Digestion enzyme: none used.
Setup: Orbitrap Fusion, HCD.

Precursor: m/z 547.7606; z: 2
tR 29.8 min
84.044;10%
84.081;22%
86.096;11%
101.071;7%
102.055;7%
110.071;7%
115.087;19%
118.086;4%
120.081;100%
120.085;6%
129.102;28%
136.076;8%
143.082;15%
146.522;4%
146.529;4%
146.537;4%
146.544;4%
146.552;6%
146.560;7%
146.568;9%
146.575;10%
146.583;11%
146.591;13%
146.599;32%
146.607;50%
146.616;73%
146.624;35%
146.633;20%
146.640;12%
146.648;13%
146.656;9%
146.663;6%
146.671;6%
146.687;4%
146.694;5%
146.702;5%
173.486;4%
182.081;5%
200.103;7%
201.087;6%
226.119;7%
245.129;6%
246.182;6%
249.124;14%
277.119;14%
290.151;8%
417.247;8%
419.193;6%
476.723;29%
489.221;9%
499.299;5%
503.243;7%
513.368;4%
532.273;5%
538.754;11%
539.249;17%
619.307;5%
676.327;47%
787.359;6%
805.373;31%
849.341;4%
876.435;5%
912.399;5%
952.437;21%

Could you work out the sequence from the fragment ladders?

The precursor m/z of 547.7606 at charge 2+ translates to a neutral mass of 1093.507 Da.

Beginning at water plus a proton (19.018), read the y ions from the C-terminus:
y1 118.086: +99.068 = V
y2 246.182: +128.096 = K
y4 417.247: +171.065 = a gap (could be G + N, in either order)
y5 532.273: +115.026 = D
y6 619.307: +87.034 = S
y7 676.327: +57.020 = G
y8 805.373: +129.046 = E
y9 952.437: +147.064 = F
What is left from the last y ion to MH+: 142.08 = tentatively A + A

From the N-terminus, the b series, with one proton (1.007) as its origin:
b2 143.082: +142.075 = tentatively A + A
b3 290.151: +147.069 = F
b4 419.193: +129.042 = E
b? 849.341: +430.148 = residues left unassigned
End of the b ladder to MH+ - H2O: 227.16 = a gap (could be K + V, in either order)

Together the steps give <142.075>FEGSD<171.065>KV, with each open stretch written as its mass.

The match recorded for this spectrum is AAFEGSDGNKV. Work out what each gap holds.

Gap 142.075 -> AA (142.074)
Gap 171.065 -> GN (171.064)
Total: 1093.504 Da calculated, 1093.507 Da from the precursor.

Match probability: 99%
Explained peaks: 118.086 (y1), 246.182 (y2), 417.247 (y4), 532.273 (y5), 619.307 (y6), 676.327 (y7), 805.373 (y8), 952.437 (y9), 476.723 (y9²⁺), 143.082 (b2), 290.151 (b3), 419.193 (b4), 849.341 (b9), 489.221 (b10²⁺), 787.359 (y8-H2O), 115.087 (a2), 538.754 (parent-H2O²⁺), 539.249 (parent-NH3²⁺), 249.124 (FE-CO internal), 277.119 (FE internal), 84.044 (imm(E-H2O)), 84.081 (imm(K-NH3)), 102.055 (imm(E)), 120.081 (imm(F))